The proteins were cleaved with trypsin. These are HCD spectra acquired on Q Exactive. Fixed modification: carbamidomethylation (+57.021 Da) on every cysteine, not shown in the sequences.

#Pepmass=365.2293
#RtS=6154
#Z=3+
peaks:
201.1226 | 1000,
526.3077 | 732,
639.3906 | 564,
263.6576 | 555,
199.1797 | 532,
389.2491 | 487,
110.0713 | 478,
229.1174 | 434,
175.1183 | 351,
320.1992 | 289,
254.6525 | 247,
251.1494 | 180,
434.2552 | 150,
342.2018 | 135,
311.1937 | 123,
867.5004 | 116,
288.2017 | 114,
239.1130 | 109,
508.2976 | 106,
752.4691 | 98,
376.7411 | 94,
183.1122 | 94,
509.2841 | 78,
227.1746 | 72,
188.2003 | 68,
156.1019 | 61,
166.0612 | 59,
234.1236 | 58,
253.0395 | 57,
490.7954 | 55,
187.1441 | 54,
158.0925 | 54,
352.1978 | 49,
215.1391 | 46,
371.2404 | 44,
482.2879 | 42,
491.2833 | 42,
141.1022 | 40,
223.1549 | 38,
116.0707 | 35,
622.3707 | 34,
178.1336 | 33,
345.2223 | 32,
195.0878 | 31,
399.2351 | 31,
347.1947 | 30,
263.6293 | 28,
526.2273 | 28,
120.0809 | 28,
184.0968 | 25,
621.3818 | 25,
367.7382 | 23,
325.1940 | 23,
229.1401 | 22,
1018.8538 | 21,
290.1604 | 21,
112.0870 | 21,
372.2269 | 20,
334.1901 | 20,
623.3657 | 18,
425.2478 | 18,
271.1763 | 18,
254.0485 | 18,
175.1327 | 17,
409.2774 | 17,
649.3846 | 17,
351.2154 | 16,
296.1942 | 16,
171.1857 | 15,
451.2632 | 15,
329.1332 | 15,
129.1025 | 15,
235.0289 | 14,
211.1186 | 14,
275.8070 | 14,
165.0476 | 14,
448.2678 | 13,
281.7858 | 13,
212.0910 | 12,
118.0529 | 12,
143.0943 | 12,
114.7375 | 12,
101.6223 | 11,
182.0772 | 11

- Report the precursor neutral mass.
  1092.666 Da, obtained as 3 × (m/z − 1.00728).

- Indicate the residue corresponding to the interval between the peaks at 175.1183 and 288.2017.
  The separation is 113.0834, consistent with leucine or isoleucine (L/I) at residue mass 113.0841.

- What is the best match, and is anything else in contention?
  LLDILHTLR, 0.99

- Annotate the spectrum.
  y1: 175.12
y2: 288.20
y3: 389.25
y4: 526.31
y4^2: 263.66
y5: 639.39
y5^2: 320.20
y6: 752.47
y6^2: 376.74
y7: 867.50
y7^2: 434.26
y8^2: 490.80
b2: 227.17
b3: 342.20
y1-17: 158.09
y2-17: 271.18
y3-18: 371.24
y3-17: 372.23
y4-18: 508.30
y4-17: 509.28
y4-18^2: 254.65
y5-18: 621.38
y5-17: 622.37
y5-18^2: 311.19
y6-18^2: 367.74
y7-18^2: 425.25
y8-17^2: 482.29
a2: 199.18
int. TL-28: 187.14
int. LD-28: 201.12
int. HT-28: 211.12
int. TL: 215.14
int. LH-28: 223.15
int. LD: 229.12
int. HT: 239.11
int. LH: 251.15
int. LHT: 352.20
imm H: 110.07
imm R-17: 112.09

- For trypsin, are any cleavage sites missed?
  Zero.